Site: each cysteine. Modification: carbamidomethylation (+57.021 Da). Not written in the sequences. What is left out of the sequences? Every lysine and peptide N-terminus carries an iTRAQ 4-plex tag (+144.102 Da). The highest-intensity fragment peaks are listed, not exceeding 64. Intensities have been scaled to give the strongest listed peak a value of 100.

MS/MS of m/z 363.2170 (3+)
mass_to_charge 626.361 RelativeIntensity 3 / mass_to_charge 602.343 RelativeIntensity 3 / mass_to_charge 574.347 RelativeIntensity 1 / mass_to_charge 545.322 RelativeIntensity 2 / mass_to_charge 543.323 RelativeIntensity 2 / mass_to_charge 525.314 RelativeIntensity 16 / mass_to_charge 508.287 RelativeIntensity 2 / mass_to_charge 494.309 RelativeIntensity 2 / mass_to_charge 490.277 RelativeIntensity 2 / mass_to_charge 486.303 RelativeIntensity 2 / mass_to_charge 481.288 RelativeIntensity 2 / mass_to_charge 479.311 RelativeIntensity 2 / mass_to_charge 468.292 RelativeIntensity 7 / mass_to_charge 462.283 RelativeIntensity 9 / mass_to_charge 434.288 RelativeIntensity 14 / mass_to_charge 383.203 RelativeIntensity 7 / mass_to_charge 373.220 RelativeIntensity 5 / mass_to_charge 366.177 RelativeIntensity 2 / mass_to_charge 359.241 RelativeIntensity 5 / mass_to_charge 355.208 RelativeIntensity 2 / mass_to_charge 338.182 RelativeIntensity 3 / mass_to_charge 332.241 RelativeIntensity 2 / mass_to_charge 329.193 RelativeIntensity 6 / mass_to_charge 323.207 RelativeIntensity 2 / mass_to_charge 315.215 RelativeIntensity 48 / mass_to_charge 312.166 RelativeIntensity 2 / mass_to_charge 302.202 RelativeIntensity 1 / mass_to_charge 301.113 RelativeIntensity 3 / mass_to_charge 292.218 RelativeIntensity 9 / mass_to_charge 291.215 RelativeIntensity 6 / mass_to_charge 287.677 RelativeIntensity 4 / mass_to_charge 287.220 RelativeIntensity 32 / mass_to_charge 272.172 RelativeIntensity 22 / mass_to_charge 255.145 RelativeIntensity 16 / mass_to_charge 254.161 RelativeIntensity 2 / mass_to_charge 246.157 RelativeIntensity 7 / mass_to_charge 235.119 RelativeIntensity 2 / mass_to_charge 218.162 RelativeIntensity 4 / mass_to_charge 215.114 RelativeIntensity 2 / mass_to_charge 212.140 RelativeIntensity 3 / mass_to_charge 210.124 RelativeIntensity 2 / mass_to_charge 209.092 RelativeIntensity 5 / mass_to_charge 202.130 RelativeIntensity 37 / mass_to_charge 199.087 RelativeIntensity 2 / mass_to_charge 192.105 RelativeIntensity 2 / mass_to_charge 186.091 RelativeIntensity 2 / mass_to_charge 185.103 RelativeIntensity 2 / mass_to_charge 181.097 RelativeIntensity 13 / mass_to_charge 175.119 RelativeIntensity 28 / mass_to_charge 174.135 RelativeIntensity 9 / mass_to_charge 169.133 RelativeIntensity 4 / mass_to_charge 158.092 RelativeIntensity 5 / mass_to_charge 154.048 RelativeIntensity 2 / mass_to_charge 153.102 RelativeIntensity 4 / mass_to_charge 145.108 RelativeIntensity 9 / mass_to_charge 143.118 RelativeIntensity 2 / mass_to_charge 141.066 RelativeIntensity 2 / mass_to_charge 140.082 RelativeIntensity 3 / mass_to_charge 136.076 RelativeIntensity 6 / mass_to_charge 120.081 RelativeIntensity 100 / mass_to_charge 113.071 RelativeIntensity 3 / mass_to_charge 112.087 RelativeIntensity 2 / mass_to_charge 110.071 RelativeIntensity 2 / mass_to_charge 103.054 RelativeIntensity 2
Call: GLFTGLT(-h2o)PR
Confidence: 0.70
Next best: GLFT(-h2o)GLTPR, 0.10
Fragment assignments, taking the likeliest candidate:
mass_to_charge 626.361 RelativeIntensity 3 label y6 / mass_to_charge 602.343 RelativeIntensity 3 label b5-H2O / mass_to_charge 574.347 RelativeIntensity 1 label unknown / mass_to_charge 545.322 RelativeIntensity 2 label b4-H2O / mass_to_charge 543.323 RelativeIntensity 2 label unknown / mass_to_charge 525.314 RelativeIntensity 16 label y5 / mass_to_charge 508.287 RelativeIntensity 2 label y5-NH3 / mass_to_charge 494.309 RelativeIntensity 2 label unknown / mass_to_charge 490.277 RelativeIntensity 2 label unknown / mass_to_charge 486.303 RelativeIntensity 2 label unknown / mass_to_charge 481.288 RelativeIntensity 2 label unknown / mass_to_charge 479.311 RelativeIntensity 2 label unknown / mass_to_charge 468.292 RelativeIntensity 7 label y4 / mass_to_charge 462.283 RelativeIntensity 9 label b3 / mass_to_charge 434.288 RelativeIntensity 14 label a3 / mass_to_charge 383.203 RelativeIntensity 7 label unknown / mass_to_charge 373.220 RelativeIntensity 5 label unknown / mass_to_charge 366.177 RelativeIntensity 2 label unknown / mass_to_charge 359.241 RelativeIntensity 5 label unknown / mass_to_charge 355.208 RelativeIntensity 2 label y3 / mass_to_charge 338.182 RelativeIntensity 3 label y3-NH3 / mass_to_charge 332.241 RelativeIntensity 2 label unknown / mass_to_charge 329.193 RelativeIntensity 6 label unknown / mass_to_charge 323.207 RelativeIntensity 2 label unknown / mass_to_charge 315.215 RelativeIntensity 48 label b2 / mass_to_charge 312.166 RelativeIntensity 2 label unknown / mass_to_charge 302.202 RelativeIntensity 1 label unknown / mass_to_charge 301.113 RelativeIntensity 3 label unknown / mass_to_charge 292.218 RelativeIntensity 9 label unknown / mass_to_charge 291.215 RelativeIntensity 6 label unknown / mass_to_charge 287.677 RelativeIntensity 4 label unknown / mass_to_charge 287.220 RelativeIntensity 32 label a2 / mass_to_charge 272.172 RelativeIntensity 22 label y2 / mass_to_charge 255.145 RelativeIntensity 16 label y2-NH3 / mass_to_charge 254.161 RelativeIntensity 2 label y2-H2O / mass_to_charge 246.157 RelativeIntensity 7 label unknown / mass_to_charge 235.119 RelativeIntensity 2 label unknown / mass_to_charge 218.162 RelativeIntensity 4 label unknown / mass_to_charge 215.114 RelativeIntensity 2 label unknown / mass_to_charge 212.140 RelativeIntensity 3 label unknown / mass_to_charge 210.124 RelativeIntensity 2 label unknown / mass_to_charge 209.092 RelativeIntensity 5 label unknown / mass_to_charge 202.130 RelativeIntensity 37 label b1 / mass_to_charge 199.087 RelativeIntensity 2 label unknown / mass_to_charge 192.105 RelativeIntensity 2 label unknown / mass_to_charge 186.091 RelativeIntensity 2 label unknown / mass_to_charge 185.103 RelativeIntensity 2 label unknown / mass_to_charge 181.097 RelativeIntensity 13 label int(T(-h2o)P) / mass_to_charge 175.119 RelativeIntensity 28 label y1 / mass_to_charge 174.135 RelativeIntensity 9 label a1 / mass_to_charge 169.133 RelativeIntensity 4 label unknown / mass_to_charge 158.092 RelativeIntensity 5 label y1-NH3 / mass_to_charge 154.048 RelativeIntensity 2 label unknown / mass_to_charge 153.102 RelativeIntensity 4 label int(T(-h2o)P-CO) / mass_to_charge 145.108 RelativeIntensity 9 label cleaved tag / mass_to_charge 143.118 RelativeIntensity 2 label unknown / mass_to_charge 141.066 RelativeIntensity 2 label unknown / mass_to_charge 140.082 RelativeIntensity 3 label unknown / mass_to_charge 136.076 RelativeIntensity 6 label unknown / mass_to_charge 120.081 RelativeIntensity 100 label F immonium / mass_to_charge 113.071 RelativeIntensity 3 label unknown / mass_to_charge 112.087 RelativeIntensity 2 label R-NH3 immonium / mass_to_charge 110.071 RelativeIntensity 2 label unknown / mass_to_charge 103.054 RelativeIntensity 2 label unknown

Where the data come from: Sample organism: Mus musculus. Conditions of this sample: material: sperm; itraq mix: Cmtm4 knockout and wild type. For digestion, trypsin was used. What were the spectra measured on? Q Exactive.